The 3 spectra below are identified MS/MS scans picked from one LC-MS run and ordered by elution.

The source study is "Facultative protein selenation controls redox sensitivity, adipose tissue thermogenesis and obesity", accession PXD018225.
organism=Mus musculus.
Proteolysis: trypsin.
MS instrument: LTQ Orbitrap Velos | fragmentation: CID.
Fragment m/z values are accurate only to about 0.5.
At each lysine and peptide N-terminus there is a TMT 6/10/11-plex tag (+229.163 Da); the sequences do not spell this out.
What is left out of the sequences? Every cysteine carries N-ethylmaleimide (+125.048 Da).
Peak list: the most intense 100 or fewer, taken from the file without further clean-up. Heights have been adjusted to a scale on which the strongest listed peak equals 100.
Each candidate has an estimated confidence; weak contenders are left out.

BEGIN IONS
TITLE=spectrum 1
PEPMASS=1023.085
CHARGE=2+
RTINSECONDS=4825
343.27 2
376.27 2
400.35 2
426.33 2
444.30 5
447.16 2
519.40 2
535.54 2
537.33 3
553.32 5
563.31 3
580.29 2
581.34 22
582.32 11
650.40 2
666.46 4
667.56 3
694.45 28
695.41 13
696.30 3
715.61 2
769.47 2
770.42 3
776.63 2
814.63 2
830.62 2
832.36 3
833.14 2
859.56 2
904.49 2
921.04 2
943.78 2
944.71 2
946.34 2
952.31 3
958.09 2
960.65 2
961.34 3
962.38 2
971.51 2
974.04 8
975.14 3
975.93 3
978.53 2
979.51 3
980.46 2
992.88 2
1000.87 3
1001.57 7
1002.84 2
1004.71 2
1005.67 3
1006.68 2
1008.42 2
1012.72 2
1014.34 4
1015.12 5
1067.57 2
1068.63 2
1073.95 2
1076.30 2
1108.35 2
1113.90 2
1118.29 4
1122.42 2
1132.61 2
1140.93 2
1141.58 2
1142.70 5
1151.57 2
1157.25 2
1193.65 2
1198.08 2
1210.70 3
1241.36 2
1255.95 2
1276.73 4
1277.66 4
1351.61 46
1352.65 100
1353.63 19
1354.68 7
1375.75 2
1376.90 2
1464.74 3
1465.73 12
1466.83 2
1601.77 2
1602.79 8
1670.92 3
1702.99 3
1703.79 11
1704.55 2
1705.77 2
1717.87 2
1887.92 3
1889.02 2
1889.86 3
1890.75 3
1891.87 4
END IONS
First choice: ITHIPLYFVNAQFPR
Estimated confidence: 90%
Monoisotopic mass: 2044.1461 Da | Cleavages seen: 6 of 14 | Precursor neutral mass: 2044.155 Da | Stretches of unproven order: P5-L6, F8-R15
Interpreted peaks: y11 (1351.61); b4 (694.45); b3 (581.34); b4+i (695.41); b3+i (582.32); a3 (553.32); b2 (444.30); a4 (666.46); y12 (1464.74); b3-H2O (563.31); y14 (1702.99); b6 (904.49); b1 (343.27); y13 (1601.77); b2-H2O (426.33); y8 (978.53)

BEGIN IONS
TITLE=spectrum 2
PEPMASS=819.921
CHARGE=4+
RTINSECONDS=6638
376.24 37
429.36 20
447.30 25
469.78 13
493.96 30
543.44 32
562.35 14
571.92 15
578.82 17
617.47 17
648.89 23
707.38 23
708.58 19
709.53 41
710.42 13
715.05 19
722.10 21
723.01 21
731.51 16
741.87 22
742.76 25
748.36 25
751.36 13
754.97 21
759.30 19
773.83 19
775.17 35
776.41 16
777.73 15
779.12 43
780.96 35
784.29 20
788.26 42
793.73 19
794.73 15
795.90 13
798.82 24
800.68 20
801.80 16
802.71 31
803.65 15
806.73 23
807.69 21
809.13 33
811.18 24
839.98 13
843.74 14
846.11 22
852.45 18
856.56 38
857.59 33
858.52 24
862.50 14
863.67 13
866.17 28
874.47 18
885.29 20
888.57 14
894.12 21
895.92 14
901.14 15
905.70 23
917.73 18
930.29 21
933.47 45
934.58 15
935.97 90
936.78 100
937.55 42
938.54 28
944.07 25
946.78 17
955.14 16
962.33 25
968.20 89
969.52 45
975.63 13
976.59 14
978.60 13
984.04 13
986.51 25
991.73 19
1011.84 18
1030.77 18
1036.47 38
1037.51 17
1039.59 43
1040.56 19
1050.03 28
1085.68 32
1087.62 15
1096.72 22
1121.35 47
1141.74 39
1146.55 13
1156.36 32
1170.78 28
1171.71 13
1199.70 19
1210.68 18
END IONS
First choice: IDATQVEVNPFGETPEGQVVCFDAK
Estimated confidence: 99%
Monoisotopic mass: 3275.6426 Da | Cleavages seen: 12 of 24 | Precursor neutral mass: 3275.655 Da | Stretches of unproven order: I1-V6, P10-F11, G12-T14, P15-V19
Interpreted peaks: b19(2+) (1121.35); y16(2+) (1039.59); y5 (937.55); y4 (709.53); y6 (1036.47); y1 (376.24); b8 (1085.68); b14(2+) (866.17); y5+i (938.54); b20(2+) (1170.78); b7 (986.51); y2 (447.30); y17(2+) (1096.72); y2-H2O or b6(2+) (429.36); b9 (1199.70); y14(2+) (917.73); y19(2+) (1210.68); y6+i (1037.51); y3 (562.35); y4+i (710.42)

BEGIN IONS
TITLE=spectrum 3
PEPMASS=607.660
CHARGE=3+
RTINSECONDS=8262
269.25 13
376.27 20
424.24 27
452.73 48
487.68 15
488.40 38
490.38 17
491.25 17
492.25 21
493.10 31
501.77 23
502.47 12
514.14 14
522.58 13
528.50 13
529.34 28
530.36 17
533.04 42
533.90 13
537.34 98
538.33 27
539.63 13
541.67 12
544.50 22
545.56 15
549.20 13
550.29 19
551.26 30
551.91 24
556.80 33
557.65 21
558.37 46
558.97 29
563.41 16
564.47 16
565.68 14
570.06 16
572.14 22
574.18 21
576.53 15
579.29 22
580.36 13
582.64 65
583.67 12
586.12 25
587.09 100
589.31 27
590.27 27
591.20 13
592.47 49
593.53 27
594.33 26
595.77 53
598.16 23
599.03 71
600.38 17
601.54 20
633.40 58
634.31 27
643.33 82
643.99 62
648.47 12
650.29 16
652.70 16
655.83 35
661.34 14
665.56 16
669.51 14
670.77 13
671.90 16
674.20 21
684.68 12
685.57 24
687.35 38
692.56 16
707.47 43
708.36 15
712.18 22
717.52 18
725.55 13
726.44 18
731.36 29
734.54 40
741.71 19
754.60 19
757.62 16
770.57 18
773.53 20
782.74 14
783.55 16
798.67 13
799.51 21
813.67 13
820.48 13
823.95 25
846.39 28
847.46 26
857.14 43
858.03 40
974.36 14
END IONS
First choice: MLFLLGADGGCITR
Estimated confidence: 90%
Monoisotopic mass: 1819.9528 Da | Cleavages seen: 6 of 13 | Precursor neutral mass: 1819.958 Da | Stretches of unproven order: M1-L4, G6-A7, G9-I12
Interpreted peaks: b4 (734.54); y6 (731.36); y7 (846.39); b13(2+) (823.95); y10(2+) (544.50); y5 or y12(2+) (674.20); b12(2+) (773.53); y9(2+) (487.68); y9 (974.36)